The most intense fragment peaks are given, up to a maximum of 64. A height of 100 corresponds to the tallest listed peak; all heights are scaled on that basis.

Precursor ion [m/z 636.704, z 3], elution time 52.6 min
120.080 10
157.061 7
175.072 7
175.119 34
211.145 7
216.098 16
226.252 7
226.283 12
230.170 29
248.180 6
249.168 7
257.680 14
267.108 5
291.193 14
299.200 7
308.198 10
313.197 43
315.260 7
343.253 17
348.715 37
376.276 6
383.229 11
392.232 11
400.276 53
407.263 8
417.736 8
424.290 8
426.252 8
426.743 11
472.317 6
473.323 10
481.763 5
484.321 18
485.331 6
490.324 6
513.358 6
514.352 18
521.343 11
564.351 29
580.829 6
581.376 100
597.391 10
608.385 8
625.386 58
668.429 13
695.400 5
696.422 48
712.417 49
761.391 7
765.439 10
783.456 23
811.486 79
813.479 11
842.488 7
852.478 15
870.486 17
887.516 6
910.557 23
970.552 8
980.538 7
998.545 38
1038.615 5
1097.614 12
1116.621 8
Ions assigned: internal-SS-H2O at 157.061 | internal-SS at 175.072 | y1 at 175.119 | internal-PL at 211.145 | internal-SQ at 216.098 | intact tag at 230.170 | y5^2 at 291.193 | internal-PPL at 308.198 | a1 at 315.260 | b1 at 343.253 | b2 at 400.276 | internal-PPLV at 407.263 | y4 at 484.321 | y5-NH3 at 564.351 | y5 at 581.376 | a4 at 597.391 | b4 at 625.386 | a5 at 668.429 | b5 at 696.422 | y6 at 712.417 | b6-H2O at 765.439 | b6 at 783.456 | y7 at 811.486 | a7 at 842.488 | b7-H2O at 852.478 | b7 at 870.486 | y8 at 910.557 | a8 at 970.552 | b8-H2O at 980.538 | b8 at 998.545 | y9 at 1038.615 | b9 at 1097.614
ID: [+229.1629]-LGPQASSQVVMPPLVR - very strong
Modified residues: a TMT 6/10/11-plex tag on the N-terminus
Chemical formula: C82[13C]4H147N22[15N]O23S
Theoretical neutral mass: 1907.0865 Da
Matched intensity: 70%
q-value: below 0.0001
Source protein: Transcriptional repressor p66-alpha (GATAD2A, Q86YP4)
Position in protein: 234-249
Taxon: Homo sapiens
Neutral mass: 1907.090 Da
Residues whose order the peaks leave open: P3-Q4, P13-V15

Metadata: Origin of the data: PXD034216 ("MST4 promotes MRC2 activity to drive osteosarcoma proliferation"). This sample is of Homo sapiens origin. The sample: strain: SaOS-2; material: osteosarcoma cells; tmt mix: MST4 overexpression and empty vector control, three replicates each. Proteins were subjected to digestion with trypsin. Fragmentation: HCD; instrument: Orbitrap Fusion.